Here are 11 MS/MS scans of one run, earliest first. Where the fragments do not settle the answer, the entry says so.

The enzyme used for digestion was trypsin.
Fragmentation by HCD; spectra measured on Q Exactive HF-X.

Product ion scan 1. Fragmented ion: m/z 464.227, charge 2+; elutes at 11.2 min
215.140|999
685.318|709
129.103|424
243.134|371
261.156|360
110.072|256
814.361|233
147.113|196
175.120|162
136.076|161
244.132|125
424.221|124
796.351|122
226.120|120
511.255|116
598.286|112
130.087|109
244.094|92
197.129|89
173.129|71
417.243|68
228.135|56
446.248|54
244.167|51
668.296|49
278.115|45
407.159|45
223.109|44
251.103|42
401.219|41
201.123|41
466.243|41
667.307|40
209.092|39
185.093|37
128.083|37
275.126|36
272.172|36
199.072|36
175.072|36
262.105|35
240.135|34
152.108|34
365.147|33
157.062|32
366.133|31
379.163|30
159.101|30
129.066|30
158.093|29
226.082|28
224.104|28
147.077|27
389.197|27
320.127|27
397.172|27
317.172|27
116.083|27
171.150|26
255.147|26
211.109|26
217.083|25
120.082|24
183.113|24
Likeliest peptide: LESSSYNK
Match probability: 99%
Interpreted peaks: 129.103 -> y1-H2O; 130.087 -> y1-NH3; 136.076 -> immonium Y; 147.077 -> internal SS-CO; 147.113 -> y1; 157.062 -> internal SS-H2O; 175.072 -> internal SS; 199.072 -> internal ES-H2O; 215.140 -> a2; 217.083 -> internal ES; 223.109 -> internal SY-CO; 243.134 -> b2; 244.094 -> internal SSS-H2O; 244.132 -> y2-NH3; 251.103 -> internal SY; 261.156 -> y2; 262.105 -> internal SSS; 278.115 -> internal YN; 365.147 -> internal SYN; 424.221 -> y3; 511.255 -> y4; 598.286 -> y5; 667.307 -> y6-H2O; 668.296 -> y6-NH3; 685.318 -> y6; 796.351 -> y7-H2O; 814.361 -> y7

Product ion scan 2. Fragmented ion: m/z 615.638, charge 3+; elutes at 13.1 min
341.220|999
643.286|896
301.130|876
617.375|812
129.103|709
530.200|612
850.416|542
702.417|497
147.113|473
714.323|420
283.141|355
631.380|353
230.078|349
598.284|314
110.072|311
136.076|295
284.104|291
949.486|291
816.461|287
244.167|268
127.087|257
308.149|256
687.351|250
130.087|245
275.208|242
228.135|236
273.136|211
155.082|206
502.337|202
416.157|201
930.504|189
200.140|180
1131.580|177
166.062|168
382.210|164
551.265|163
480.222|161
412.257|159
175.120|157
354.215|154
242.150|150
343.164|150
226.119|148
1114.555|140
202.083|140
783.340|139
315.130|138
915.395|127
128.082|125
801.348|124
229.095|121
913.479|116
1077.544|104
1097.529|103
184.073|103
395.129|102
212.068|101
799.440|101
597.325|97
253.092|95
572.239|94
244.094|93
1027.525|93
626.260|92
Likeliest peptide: YHDNIASNNNAENLKK
Match probability: 99%
Interpreted peaks: 110.072 -> immonium H; 129.103 -> y1-H2O; 130.087 -> y1-NH3; 136.076 -> immonium Y; 147.113 -> y1; 184.073 -> internal SN-H2O; 200.140 -> internal NI-CO; 202.083 -> internal SN; 228.135 -> internal NI; 229.095 -> internal NN; 230.078 -> internal DN; 244.094 -> internal EN; 253.092 -> internal HD; 273.136 -> a2; 275.208 -> y2; 301.130 -> b2; 315.130 -> internal NAE; 343.164 -> internal DNI; 416.157 -> b3; 480.222 -> internal HDNI; 502.337 -> y4; 530.200 -> b4; 626.260 -> b5-NH3; 631.380 -> y5; 643.286 -> b5; 702.417 -> y6; 714.323 -> b6; 783.340 -> b7-H2O; 799.440 -> y7-NH3; 801.348 -> b7; 816.461 -> y7; 913.479 -> y8-NH3; 915.395 -> b8; 930.504 -> y8; 1027.525 -> y9-NH3; 1114.555 -> y10-NH3; 1131.580 -> y10

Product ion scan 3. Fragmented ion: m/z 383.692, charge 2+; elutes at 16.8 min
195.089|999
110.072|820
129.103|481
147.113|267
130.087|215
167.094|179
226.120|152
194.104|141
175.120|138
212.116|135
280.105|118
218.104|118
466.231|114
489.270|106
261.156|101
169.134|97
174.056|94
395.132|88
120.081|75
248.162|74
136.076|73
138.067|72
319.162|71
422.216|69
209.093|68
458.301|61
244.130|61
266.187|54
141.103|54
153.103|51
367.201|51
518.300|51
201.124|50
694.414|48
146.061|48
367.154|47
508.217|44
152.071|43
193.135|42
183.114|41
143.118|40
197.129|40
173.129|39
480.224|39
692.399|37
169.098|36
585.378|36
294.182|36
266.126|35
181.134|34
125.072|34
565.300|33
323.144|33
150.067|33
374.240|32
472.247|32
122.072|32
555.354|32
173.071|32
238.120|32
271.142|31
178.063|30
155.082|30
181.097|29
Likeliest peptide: NSVFGDK
Match probability: 90%
Interpreted peaks: 120.081 -> immonium F; 129.103 -> y1-H2O; 130.087 -> y1-NH3; 147.113 -> y1; 244.130 -> y2-H2O; 319.162 -> y3; 466.231 -> y4; 565.300 -> y5

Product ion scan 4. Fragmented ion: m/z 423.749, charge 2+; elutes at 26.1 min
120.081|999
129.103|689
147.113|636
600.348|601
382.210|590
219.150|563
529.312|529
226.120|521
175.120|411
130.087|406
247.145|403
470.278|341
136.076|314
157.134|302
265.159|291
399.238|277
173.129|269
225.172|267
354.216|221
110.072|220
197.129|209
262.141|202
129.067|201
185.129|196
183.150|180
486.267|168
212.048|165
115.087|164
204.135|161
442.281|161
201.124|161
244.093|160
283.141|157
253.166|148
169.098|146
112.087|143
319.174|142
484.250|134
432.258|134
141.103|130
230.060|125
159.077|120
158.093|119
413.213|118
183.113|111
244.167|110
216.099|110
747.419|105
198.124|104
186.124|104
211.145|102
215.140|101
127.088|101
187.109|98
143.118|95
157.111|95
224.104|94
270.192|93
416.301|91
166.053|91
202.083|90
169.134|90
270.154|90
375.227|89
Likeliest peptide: VFAPISGR
Match probability: 99%
Interpreted peaks: 112.087 -> immonium R-NH3; 120.081 -> immonium F; 158.093 -> y1-NH3; 175.120 -> y1; 219.150 -> a2; 247.145 -> b2; 265.159 -> y5^2; 319.174 -> y3; 432.258 -> y4; 529.312 -> y5; 600.348 -> y6; 747.419 -> y7

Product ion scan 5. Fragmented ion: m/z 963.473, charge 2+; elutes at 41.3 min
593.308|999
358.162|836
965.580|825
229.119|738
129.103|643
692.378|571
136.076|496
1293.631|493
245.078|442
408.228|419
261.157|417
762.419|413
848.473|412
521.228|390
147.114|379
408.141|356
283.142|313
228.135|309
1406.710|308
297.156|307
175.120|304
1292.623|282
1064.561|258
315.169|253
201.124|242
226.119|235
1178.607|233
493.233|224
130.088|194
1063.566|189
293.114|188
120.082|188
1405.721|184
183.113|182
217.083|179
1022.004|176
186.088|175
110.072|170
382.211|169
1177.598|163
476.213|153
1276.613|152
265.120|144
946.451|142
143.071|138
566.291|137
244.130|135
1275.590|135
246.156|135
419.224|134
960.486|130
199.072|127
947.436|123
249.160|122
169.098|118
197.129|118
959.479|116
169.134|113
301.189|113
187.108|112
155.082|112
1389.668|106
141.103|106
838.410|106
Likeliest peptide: LDEYLDNSQGVVGQFNK
Match probability: 99%
Interpreted peaks: 120.082 -> immonium F; 129.103 -> y1-H2O; 130.088 -> y1-NH3; 136.076 -> immonium Y; 147.114 -> y1; 186.088 -> internal QG; 201.124 -> a2; 217.083 -> internal DE-CO; 229.119 -> b2; 244.130 -> y2-NH3; 245.078 -> internal DE; 261.157 -> y2; 265.120 -> internal EY-CO; 293.114 -> internal EY; 358.162 -> b3; 408.141 -> internal DEY; 408.228 -> y3; 493.233 -> a4; 521.228 -> b4; 593.308 -> y5; 692.378 -> y6; 848.473 -> y8; 1063.566 -> y10; 1177.598 -> y11; 1178.607 -> y11 13C; 1275.590 -> y12-NH3; 1292.623 -> y12; 1405.721 -> y13

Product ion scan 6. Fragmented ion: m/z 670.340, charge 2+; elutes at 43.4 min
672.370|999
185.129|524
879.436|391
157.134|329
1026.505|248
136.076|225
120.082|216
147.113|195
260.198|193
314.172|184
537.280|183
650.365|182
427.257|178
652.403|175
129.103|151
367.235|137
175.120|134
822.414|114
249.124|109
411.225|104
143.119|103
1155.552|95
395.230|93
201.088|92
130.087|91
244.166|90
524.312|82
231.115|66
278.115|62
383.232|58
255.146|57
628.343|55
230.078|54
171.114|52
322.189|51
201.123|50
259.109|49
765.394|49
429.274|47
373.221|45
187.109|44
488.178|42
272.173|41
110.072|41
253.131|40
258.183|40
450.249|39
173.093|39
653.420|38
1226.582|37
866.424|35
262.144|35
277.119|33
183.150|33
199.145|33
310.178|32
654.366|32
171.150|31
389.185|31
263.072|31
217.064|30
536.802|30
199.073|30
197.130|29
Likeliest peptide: LAEFGGDISQFR
Match probability: 99%
Interpreted peaks: 120.082 -> immonium F; 157.134 -> a2; 175.120 -> y1; 185.129 -> b2; 230.078 -> internal GGD; 314.172 -> b3; 322.189 -> y2; 450.249 -> y3; 537.280 -> y4; 650.365 -> y5; 765.394 -> y6; 822.414 -> y7; 879.436 -> y8; 1026.505 -> y9; 1155.552 -> y10; 1226.582 -> y11

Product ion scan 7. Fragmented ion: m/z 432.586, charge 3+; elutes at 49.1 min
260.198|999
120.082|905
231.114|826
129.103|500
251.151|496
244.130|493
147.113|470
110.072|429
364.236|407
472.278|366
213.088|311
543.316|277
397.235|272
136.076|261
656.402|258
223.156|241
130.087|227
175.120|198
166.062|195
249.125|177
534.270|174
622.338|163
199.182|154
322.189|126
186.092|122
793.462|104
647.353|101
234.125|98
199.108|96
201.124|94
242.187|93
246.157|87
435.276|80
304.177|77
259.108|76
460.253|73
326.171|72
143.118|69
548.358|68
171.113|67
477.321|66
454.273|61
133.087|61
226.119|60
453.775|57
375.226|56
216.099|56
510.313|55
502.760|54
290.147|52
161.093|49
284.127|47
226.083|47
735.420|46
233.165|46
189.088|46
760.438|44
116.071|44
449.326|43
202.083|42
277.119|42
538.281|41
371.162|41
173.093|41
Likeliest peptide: EFLIHIAPDLK
Match probability: 99%
Interpreted peaks: 110.072 -> immonium H; 120.082 -> immonium F; 129.103 -> y1-H2O; 130.087 -> y1-NH3; 147.113 -> y1; 213.088 -> internal PD; 223.156 -> internal IH-CO; 242.187 -> y2-H2O; 249.125 -> a2; 251.151 -> internal IH; 259.108 -> b2-H2O; 260.198 -> y2; 277.119 -> b2; 284.127 -> internal APD; 322.189 -> internal HIA; 326.171 -> internal PDL; 364.236 -> internal LIH; 375.226 -> y3; 397.235 -> y7^2; 435.276 -> internal IHIA; 453.775 -> y8^2; 454.273 -> y4-H2O; 472.278 -> y4; 477.321 -> internal LIHI; 510.313 -> y9^2; 543.316 -> y5; 622.338 -> b5-H2O; 656.402 -> y6; 735.420 -> b6-H2O; 793.462 -> y7

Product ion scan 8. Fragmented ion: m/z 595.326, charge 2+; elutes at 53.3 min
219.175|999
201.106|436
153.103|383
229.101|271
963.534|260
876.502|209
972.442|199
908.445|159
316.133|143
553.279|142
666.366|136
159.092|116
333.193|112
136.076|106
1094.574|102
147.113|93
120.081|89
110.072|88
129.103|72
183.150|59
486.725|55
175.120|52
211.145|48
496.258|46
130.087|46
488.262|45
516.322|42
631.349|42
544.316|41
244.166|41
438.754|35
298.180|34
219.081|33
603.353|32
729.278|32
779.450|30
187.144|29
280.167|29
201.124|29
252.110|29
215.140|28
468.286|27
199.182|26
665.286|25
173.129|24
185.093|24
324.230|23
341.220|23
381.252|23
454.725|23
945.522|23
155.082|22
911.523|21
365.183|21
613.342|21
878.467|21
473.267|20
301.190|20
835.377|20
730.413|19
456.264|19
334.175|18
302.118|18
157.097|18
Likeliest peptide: ITPGMLM[Oxidation]AALR
Match probability: 35%
Other candidates: ITPGM[Oxidation]LMAALR (15%)
Interpreted peaks (best match): 175.120 -> y1; 187.144 -> a2; 215.140 -> b2; 456.264 -> y9-CH4SO^2; 488.262 -> y9^2; 613.342 -> b6; 878.467 -> y8; 911.523 -> y9-CH4SO

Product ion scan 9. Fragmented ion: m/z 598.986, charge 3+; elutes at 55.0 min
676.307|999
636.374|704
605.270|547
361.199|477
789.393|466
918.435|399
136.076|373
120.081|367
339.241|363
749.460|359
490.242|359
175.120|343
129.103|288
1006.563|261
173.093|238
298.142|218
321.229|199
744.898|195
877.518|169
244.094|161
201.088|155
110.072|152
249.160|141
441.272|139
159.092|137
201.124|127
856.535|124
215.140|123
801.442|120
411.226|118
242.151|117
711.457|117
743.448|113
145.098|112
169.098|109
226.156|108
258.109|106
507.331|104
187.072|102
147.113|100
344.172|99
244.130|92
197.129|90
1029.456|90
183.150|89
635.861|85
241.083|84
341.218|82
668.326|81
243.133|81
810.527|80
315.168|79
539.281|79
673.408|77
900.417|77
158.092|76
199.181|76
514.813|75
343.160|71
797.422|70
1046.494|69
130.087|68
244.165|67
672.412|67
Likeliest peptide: KPIPAELQELADEWR
Match probability: 99%
Interpreted peaks: 158.092 -> y1-NH3; 159.092 -> immonium W; 169.098 -> internal PA; 173.093 -> internal AE-CO; 175.120 -> y1; 187.072 -> internal AD; 201.088 -> internal AE; 215.140 -> internal EL-CO; 226.156 -> b2; 242.151 -> internal LQ; 243.133 -> internal EL; 258.109 -> internal QE; 298.142 -> internal PAE; 321.229 -> b3-H2O; 339.241 -> b3; 344.172 -> y2-NH3; 361.199 -> y2; 411.226 -> internal IPAE; 490.242 -> y3; 507.331 -> b5; 539.281 -> internal PAELQ; 605.270 -> y4; 636.374 -> b6; 668.326 -> internal PAELQE; 676.307 -> y5; 749.460 -> b7; 789.393 -> y6; 877.518 -> b8; 900.417 -> y7-H2O; 918.435 -> y7; 1006.563 -> b9; 1046.494 -> y8

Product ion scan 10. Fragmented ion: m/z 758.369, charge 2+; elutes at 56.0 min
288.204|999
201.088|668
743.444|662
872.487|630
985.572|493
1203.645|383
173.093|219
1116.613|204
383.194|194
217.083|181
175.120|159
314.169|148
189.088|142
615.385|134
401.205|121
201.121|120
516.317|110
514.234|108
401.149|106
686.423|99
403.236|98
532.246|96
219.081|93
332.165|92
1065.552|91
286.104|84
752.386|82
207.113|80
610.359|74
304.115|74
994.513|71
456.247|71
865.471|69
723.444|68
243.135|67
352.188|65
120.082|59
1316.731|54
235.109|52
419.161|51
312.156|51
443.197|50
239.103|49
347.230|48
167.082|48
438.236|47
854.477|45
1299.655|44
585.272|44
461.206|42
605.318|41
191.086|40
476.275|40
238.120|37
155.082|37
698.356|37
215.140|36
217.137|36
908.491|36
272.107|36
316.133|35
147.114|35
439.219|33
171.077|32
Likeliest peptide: SESFAELFEESLK
Match probability: 90%
Interpreted peaks: 120.082 -> immonium F; 147.114 -> y1; 189.088 -> a2; 217.083 -> b2; 286.104 -> b3-H2O; 304.115 -> b3; 347.230 -> y3; 476.275 -> y4; 605.318 -> y5; 752.386 -> y6; 865.471 -> y7; 994.513 -> y8; 1065.552 -> y9; 1299.655 -> y11
Looks chimeric with: AEISMLEGAVLDIR/2 at m/z 758.91, with 175.120 -> y1; 201.088 -> b2; 288.204 -> y2; 401.205 -> b4; 516.317 -> y4; 532.246 -> b5; 615.385 -> y5; 686.423 -> y6; 743.444 -> y7; 872.487 -> y8; 985.572 -> y9; 1116.613 -> y10; 1203.645 -> y11; 1316.731 -> y12

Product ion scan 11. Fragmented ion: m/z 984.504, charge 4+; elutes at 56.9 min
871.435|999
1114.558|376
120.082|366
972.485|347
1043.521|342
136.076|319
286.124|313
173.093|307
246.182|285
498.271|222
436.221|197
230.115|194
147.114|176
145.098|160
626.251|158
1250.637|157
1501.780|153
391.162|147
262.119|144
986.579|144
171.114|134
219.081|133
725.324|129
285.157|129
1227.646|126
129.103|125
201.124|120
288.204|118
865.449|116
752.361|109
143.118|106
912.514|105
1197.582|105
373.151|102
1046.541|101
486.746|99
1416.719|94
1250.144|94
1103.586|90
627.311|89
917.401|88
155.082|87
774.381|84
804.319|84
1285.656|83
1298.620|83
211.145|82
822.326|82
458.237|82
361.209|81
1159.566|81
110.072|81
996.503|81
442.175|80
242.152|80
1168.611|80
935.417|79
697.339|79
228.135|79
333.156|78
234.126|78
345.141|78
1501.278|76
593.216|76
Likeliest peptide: ATMSSDTQLGLNFAYMLTNHVGIELLAATPFEHDVK
Match probability: 90%
Interpreted peaks: 110.072 -> immonium H; 120.082 -> immonium F; 129.103 -> y1-H2O; 136.076 -> immonium Y; 143.118 -> internal LG-CO; 145.098 -> a2; 147.114 -> y1; 155.082 -> b2-H2O; 171.114 -> internal LG; 173.093 -> b2; 219.081 -> internal MS; 228.135 -> internal LN; 230.115 -> internal TQ; 234.126 -> internal NF-CO; 242.152 -> internal QL; 246.182 -> y2; 262.119 -> internal NF; 285.157 -> internal GLN; 286.124 -> b3-H2O; 333.156 -> internal NFA; 345.141 -> internal DTQ; 361.209 -> y3; 391.162 -> b4; 436.221 -> y7^2; 486.746 -> y8^2; 498.271 -> y4; 627.311 -> y5; 725.324 -> internal PFEHDV; 774.381 -> y6; 804.319 -> b8-H2O; 822.326 -> b8; 871.435 -> y7; 917.401 -> b9-H2O; 935.417 -> b9; 972.485 -> y8; 1043.521 -> y9; 1114.558 -> y10; 1227.646 -> y11